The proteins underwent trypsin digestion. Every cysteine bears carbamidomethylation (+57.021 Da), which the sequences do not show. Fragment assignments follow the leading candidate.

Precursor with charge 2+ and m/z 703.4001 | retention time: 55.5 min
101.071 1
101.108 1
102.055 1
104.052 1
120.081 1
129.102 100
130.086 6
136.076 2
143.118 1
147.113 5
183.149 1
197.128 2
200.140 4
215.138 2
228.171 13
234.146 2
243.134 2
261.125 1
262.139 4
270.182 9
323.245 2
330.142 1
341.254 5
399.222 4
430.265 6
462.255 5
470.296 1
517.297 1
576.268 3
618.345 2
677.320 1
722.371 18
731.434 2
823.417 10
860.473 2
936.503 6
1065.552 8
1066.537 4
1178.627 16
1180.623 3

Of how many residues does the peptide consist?
Residue count: 12.

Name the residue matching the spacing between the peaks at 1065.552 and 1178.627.
The gap amounts to 113.075; the matching residue is leucine or isoleucine (L/I) at residue mass 113.084.

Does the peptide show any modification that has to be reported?
No reportable modification.

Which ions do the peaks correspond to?
147.113 → y1 +K
262.139 → y2 +D
462.255 → y4 +SL
722.371 → y6 +PY
823.417 → y7 +T
936.503 → y8 +L
1065.552 → y9 +E
1178.627 → y10 +L
228.171 → b2 +VK
341.254 → b3 +L
470.296 → b4 +E
129.102 → y1-H2O
130.086 → y1-NH3
323.245 → b3-H2O
576.268 → internal PYSLD
101.108 → imm. K
102.055 → imm. E
136.076 → imm. Y

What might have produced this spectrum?
1. VKLELTPYSLDK (confidence 99%)

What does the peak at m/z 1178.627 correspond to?
m/z 1178.627 represents y10, namely the last 10 residues (LELTPYSLDK), charge 1+.

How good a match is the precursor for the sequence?
A theoretical m/z of 703.4005 puts the error at -0.6 ppm.

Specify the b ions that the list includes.
b2, b3 and b4.

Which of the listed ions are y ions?
y1, y2, y4, y6, y7, y8, y9 and y10.